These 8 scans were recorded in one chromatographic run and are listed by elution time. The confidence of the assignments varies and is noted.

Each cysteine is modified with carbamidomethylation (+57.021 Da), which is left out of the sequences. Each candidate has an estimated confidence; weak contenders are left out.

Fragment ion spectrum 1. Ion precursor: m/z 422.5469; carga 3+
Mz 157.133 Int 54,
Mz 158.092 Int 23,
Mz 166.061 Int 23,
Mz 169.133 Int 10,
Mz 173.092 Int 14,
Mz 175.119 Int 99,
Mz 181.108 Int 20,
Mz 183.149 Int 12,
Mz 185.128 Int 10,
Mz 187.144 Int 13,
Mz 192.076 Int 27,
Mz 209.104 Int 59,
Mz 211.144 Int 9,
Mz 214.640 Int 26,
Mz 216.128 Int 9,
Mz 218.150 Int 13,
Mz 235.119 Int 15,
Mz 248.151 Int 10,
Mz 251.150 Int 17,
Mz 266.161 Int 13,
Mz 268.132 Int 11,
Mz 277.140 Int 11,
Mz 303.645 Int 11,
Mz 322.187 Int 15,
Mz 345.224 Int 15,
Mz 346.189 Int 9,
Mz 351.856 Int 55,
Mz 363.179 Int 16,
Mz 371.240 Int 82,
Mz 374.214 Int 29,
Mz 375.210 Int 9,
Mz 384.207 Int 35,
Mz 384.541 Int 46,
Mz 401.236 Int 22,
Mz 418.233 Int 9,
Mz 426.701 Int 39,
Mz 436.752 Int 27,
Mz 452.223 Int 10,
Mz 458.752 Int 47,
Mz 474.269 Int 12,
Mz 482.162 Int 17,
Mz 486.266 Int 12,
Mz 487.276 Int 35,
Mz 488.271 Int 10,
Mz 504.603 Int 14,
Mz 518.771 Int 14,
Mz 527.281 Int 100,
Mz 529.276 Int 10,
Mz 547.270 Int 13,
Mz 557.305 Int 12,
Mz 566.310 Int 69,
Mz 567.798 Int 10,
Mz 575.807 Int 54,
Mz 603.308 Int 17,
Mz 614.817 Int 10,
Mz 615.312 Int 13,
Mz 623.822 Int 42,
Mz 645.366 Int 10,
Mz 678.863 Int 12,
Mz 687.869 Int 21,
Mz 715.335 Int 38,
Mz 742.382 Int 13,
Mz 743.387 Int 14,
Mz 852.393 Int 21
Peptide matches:
1. ALTQHGGDDPVR [0.85]
Peak labels: a2 at 157.133, y1-NH3 at 158.092, y1 at 175.119, b2 at 185.128, y3 at 371.240, y8++ at 426.701, y4 at 486.266, y7 at 715.335, y8 at 852.393

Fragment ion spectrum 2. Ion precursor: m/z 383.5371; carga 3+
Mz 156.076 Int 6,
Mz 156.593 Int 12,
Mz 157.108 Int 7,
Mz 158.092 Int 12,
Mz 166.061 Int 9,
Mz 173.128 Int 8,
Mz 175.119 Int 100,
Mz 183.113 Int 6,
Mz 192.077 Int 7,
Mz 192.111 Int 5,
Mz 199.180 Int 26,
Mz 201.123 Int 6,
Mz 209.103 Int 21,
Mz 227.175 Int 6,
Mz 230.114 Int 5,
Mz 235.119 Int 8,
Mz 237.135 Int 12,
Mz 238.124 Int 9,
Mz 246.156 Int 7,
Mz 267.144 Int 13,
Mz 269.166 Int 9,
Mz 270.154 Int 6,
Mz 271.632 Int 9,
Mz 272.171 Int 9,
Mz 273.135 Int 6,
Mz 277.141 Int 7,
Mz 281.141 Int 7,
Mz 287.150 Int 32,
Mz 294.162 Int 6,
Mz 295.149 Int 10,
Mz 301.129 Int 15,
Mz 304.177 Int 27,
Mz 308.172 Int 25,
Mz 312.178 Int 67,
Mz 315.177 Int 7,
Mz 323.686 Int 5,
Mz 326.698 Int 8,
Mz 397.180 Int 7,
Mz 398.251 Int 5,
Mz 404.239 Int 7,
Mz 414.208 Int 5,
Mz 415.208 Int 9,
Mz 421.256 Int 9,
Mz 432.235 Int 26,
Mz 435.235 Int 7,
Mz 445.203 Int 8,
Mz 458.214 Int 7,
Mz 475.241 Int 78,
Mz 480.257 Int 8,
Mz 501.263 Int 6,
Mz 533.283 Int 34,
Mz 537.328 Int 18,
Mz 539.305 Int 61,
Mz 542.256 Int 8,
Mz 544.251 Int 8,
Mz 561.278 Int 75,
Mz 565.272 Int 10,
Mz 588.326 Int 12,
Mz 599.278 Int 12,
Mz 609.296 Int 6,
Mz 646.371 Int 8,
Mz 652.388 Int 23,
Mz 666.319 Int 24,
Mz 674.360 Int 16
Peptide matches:
1. FRQELYHR [0.99]
Peak labels: y2++ at 156.593, y1-H2O at 157.108, y1-NH3 at 158.092, y1 at 175.119, y3++ at 238.124, int(YH-CO) at 273.135, b4++ at 281.141, b2-NH3 at 287.150, y2-NH3 at 295.149, int(YH) at 301.129, b2 at 304.177, y2 at 312.178, a3 at 404.239, y6-H2O++ at 414.208, b3-NH3 at 415.208, b3 at 432.235, y3-NH3 at 458.214, y3 at 475.241, y7++ at 501.263, a4 at 533.283, b4-NH3 at 544.251, b4 at 561.278, y4 at 588.326, a5 at 646.371, b5 at 674.360

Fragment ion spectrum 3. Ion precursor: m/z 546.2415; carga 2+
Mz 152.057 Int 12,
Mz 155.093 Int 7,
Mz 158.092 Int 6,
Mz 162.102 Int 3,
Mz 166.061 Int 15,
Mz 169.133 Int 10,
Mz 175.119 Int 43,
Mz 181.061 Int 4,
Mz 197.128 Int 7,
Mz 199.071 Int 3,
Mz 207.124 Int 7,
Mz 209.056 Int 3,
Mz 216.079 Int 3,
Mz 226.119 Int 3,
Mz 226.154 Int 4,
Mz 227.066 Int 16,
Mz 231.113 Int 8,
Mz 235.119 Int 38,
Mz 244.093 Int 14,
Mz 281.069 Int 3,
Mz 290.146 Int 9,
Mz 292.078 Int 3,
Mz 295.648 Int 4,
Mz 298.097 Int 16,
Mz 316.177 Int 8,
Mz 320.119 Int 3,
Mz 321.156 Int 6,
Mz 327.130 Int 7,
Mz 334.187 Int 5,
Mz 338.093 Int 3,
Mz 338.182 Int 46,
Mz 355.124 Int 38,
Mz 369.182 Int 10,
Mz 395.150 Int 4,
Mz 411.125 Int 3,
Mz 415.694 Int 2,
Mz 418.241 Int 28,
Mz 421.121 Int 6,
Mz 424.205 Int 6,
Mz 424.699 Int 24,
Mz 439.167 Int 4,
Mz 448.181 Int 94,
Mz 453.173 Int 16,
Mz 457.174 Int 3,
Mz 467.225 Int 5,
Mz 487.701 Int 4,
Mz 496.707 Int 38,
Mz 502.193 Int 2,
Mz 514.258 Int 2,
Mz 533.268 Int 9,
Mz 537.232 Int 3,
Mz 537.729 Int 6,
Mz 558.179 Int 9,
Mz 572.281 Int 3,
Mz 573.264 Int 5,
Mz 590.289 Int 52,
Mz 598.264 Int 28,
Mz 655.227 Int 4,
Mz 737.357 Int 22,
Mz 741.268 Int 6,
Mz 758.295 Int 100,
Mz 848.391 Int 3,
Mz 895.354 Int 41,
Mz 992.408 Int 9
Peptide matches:
1. VPHCMEYR [0.99]
Peak labels: y1-NH3 at 158.092, a2 at 169.133, y1 at 175.119, b2 at 197.128, int(PH-CO) at 207.124, int(PH) at 235.119, int(CM) at 292.078, int(HC) at 298.097, b3-H2O at 316.177, y2-NH3 at 321.156, b3 at 334.187, y2 at 338.182, int(PHC) at 395.150, int(CME) at 421.121, y6++ at 448.181, y3 at 467.225, y7-H2O++ at 487.701, y7++ at 496.707, p-H2O++ at 537.232, p-NH3++ at 537.729, int(HCME) at 558.179, y4 at 598.264, int(PHCME) at 655.227, y5-NH3 at 741.268, y5 at 758.295, y6 at 895.354, y7 at 992.408

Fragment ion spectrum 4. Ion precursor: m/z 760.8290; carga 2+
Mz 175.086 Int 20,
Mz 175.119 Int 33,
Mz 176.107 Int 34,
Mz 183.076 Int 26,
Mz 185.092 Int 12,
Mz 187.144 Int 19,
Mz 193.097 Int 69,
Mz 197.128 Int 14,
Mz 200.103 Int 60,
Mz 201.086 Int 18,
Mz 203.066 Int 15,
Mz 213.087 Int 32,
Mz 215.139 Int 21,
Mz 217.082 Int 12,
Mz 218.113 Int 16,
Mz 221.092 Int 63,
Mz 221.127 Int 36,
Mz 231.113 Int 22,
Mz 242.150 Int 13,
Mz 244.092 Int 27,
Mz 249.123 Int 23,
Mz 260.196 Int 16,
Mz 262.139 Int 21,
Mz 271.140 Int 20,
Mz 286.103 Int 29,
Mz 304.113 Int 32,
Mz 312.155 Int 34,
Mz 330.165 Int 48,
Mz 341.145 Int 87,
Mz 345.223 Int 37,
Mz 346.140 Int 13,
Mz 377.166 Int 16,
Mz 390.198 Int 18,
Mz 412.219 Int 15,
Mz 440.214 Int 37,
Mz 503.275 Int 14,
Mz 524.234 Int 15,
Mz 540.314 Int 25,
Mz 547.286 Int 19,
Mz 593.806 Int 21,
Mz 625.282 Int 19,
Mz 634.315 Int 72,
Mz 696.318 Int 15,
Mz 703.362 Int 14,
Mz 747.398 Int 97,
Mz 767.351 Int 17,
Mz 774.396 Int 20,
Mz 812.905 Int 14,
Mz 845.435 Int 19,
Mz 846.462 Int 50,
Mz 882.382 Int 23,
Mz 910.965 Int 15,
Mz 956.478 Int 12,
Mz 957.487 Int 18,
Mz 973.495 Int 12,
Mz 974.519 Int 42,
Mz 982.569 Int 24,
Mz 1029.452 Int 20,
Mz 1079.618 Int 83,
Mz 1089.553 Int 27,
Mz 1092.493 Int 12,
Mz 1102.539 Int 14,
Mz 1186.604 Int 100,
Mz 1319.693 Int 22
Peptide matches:
1. FTDQFDAATFDDK [0.90]
Peak labels: a2 at 221.127, b2-H2O at 231.113, b2 at 249.123, y2 at 262.139, b3-H2O at 346.140, y3 at 377.166, y4 at 524.234, y5 at 625.282, y6 at 696.318, y7 at 767.351, y8 at 882.382, y9 at 1029.452

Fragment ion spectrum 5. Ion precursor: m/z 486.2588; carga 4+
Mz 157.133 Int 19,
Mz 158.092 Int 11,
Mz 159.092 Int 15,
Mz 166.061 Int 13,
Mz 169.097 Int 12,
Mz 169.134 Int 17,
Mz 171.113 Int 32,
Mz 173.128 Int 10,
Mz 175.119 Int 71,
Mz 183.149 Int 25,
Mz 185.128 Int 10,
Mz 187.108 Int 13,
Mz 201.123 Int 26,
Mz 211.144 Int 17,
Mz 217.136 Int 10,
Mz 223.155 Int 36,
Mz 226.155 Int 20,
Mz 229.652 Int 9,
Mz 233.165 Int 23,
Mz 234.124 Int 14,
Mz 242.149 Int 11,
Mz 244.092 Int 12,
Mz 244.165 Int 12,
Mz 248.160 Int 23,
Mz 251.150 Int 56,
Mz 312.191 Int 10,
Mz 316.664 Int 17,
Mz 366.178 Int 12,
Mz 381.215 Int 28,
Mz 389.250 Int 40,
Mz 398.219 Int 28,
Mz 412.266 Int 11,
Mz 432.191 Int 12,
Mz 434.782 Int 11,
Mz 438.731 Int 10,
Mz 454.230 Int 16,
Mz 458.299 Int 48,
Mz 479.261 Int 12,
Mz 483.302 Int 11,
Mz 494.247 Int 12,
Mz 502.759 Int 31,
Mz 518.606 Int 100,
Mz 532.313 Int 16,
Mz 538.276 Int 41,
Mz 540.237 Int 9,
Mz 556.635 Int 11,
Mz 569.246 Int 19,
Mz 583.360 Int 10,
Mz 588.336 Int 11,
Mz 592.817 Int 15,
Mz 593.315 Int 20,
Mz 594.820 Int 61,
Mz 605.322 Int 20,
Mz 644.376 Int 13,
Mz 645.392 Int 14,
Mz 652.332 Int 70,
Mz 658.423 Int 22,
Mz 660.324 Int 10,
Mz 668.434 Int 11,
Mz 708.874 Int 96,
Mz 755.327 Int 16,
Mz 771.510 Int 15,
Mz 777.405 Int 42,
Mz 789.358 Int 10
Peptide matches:
1. GAFLHLDIAQDRTDLTR [0.99]
Peak labels: int(IA-CO) at 157.133, y1-NH3 at 158.092, y1 at 175.119, int(IA) at 185.128, int(LH-CO) at 223.155, int(QD) at 244.092, int(LH) at 251.150, int(HLD) at 366.178, y6++ at 381.215, y3 at 389.250, int(FLH) at 398.219, y7++ at 438.731, int(LHLD) at 479.261, y8-NH3++ at 494.247, y8++ at 502.759, y13+++ at 518.606, y9++ at 538.276, y10++ at 594.820, y5 at 605.322, y11++ at 652.332, y12++ at 708.874, y13++ at 777.405

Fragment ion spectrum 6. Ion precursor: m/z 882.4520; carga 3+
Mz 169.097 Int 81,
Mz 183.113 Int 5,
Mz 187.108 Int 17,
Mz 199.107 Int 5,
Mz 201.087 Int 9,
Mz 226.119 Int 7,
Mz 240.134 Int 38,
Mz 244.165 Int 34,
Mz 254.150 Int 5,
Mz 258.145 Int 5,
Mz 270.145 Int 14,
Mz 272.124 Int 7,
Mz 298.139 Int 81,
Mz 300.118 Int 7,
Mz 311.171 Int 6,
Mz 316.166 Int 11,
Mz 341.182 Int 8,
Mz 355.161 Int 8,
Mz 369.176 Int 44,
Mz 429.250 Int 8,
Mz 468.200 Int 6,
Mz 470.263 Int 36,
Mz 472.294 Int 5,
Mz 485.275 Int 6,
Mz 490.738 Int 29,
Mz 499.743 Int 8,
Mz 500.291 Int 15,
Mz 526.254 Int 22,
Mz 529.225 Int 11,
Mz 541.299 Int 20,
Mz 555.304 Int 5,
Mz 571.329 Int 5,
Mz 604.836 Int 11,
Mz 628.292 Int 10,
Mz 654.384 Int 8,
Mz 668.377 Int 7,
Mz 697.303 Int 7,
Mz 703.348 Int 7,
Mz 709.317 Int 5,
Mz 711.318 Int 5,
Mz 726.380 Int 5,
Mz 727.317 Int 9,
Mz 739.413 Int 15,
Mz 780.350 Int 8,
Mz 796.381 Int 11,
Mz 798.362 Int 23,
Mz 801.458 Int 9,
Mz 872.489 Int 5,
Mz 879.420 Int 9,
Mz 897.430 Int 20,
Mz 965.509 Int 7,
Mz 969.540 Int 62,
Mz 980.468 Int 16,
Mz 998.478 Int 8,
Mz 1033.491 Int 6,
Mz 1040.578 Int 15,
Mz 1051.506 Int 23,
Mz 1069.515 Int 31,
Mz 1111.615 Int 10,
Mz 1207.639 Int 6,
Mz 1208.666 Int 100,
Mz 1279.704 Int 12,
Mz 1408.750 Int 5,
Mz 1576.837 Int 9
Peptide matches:
1. TPAPSDSAAVTAPAEAPAAPAFLAPEPK [0.99]
Peak labels: int(PA) at 169.097, y3++ at 187.108, b2 at 199.107, int(AE) at 201.087, int(APA) at 240.134, y2 at 244.165, b3 at 270.145, int(AEA) at 272.124, int(PAE) at 298.139, int(PSD) at 300.118, int(APAA) at 311.171, int(PAF) at 316.166, int(TAPA) at 341.182, int(APAE) at 369.176, int(PAFL) at 429.250, y4 at 470.263, y9++ at 485.275, int(PSDSAA) at 529.225, y5 at 541.299, y12++ at 604.836, y6 at 654.384, b8-H2O at 709.317, b9-H2O at 780.350, b9 at 798.362, y7 at 801.458, y8 at 872.489, b10-H2O at 879.420, b10 at 897.430, y9 at 969.540, b11-H2O at 980.468, b11 at 998.478, y10 at 1040.578, b12-H2O at 1051.506, b12 at 1069.515, y11 at 1111.615, y12 at 1208.666, y13 at 1279.704, y14 at 1408.750, y16 at 1576.837

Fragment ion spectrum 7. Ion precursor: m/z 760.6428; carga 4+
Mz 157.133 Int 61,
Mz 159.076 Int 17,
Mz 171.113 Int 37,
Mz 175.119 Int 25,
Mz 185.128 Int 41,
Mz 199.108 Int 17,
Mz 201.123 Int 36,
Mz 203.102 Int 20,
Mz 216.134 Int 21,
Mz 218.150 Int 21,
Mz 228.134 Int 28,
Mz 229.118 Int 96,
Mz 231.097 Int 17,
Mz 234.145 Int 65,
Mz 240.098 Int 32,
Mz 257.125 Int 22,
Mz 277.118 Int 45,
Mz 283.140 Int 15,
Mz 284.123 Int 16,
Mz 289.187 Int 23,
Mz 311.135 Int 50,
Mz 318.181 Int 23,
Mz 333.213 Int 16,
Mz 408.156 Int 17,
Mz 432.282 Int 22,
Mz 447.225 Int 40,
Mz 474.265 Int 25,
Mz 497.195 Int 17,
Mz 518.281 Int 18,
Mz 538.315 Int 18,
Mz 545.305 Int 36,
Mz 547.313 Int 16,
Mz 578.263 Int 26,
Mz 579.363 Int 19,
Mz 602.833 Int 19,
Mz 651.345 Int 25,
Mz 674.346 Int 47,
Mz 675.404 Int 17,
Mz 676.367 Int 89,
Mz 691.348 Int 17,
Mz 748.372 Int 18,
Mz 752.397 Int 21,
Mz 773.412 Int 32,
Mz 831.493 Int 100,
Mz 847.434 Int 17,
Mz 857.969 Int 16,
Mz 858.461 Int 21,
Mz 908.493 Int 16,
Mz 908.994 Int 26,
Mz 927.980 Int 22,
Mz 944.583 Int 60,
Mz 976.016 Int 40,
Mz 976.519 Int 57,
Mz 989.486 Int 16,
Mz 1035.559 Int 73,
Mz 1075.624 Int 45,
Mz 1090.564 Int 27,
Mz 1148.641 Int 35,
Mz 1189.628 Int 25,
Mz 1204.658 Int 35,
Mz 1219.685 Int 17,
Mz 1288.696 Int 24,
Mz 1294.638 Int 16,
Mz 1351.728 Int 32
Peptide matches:
1. ALTEGLSKQQSDAEFNTALGGNIDKIYR [0.60]
Peak labels: a2 at 157.133, y1 at 175.119, b2 at 185.128, y9++ at 518.281, y4 at 579.363, y15-NH3++ at 847.434, y9 at 1035.559, y10 at 1148.641, y11 at 1219.685
Apparently also in the isolation window: AVFEMLGVKDVVSK (2+, m/z 761.42): b2 at 171.113, y2 at 234.145, b3 at 318.181, y3 at 333.213, y4 at 432.282, b4 at 447.225, b5 at 578.263, y6 at 675.404, b6 at 691.348, b7 at 748.372, y8 at 831.493, y9 at 944.583, y10 at 1075.624, b10 at 1090.564, b11 at 1189.628, y11 at 1204.658, b12 at 1288.696, y12 at 1351.728

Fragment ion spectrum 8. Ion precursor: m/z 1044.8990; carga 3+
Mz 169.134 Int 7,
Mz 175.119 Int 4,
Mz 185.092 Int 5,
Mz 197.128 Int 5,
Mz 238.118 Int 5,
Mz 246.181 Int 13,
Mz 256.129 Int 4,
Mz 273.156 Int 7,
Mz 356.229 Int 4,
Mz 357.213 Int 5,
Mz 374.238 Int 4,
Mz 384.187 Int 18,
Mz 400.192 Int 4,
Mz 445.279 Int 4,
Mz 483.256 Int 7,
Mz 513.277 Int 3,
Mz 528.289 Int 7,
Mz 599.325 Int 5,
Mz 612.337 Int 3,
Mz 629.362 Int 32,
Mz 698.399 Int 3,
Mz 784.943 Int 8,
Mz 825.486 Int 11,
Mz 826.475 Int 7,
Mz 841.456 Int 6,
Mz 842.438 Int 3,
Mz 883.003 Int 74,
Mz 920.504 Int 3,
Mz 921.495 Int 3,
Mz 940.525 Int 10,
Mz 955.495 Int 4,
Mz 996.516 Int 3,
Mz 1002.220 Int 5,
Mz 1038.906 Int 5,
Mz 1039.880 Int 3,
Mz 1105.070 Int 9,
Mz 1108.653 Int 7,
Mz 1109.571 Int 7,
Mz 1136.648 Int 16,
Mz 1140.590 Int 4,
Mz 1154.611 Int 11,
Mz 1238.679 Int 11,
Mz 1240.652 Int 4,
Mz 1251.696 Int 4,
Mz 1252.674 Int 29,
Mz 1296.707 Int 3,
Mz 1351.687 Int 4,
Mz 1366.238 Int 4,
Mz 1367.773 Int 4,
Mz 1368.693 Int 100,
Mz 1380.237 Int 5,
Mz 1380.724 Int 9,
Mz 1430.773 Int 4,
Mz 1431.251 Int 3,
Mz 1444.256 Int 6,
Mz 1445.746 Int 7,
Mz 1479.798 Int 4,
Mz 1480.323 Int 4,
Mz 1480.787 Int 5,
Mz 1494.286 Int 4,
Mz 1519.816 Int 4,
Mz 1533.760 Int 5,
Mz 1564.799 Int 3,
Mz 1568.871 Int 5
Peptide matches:
1. EGGRLPMTIVGAADPVPVRYEVPVPSAQVK [0.90]
Peak labels: int(PV-CO) at 169.134, int(PS) at 185.092, int(PV) at 197.128, int(PSA-H2O) at 238.118, y2 at 246.181, int(PSA) at 256.129, y3-H2O at 356.229, y3-NH3 at 357.213, y3 at 374.238, int(PSAQ) at 384.187, b4 at 400.192, y4 at 445.279, int(PSAQV) at 483.256, b5 at 513.277, int(PMTIVG) at 599.325, y6-NH3 at 612.337, y6 at 629.362, y14++ at 784.943, y8 at 825.486, y16++ at 883.003, y17++ at 940.525, b9 at 955.495, p-H2O+++ at 1038.906, b21++ at 1105.070, b22++ at 1154.611, b24++ at 1252.674, b14-NH3 at 1351.687, b14 at 1368.693, b27++ at 1380.237, b28++ at 1444.256, b16 at 1564.799, y14 at 1568.871

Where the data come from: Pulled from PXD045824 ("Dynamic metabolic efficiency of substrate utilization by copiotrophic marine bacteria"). The study covers Alteromonas macleodii and Ruegeria pomeroyi DSS-3. The proteins were cleaved with trypsin. Recorded on Orbitrap Fusion.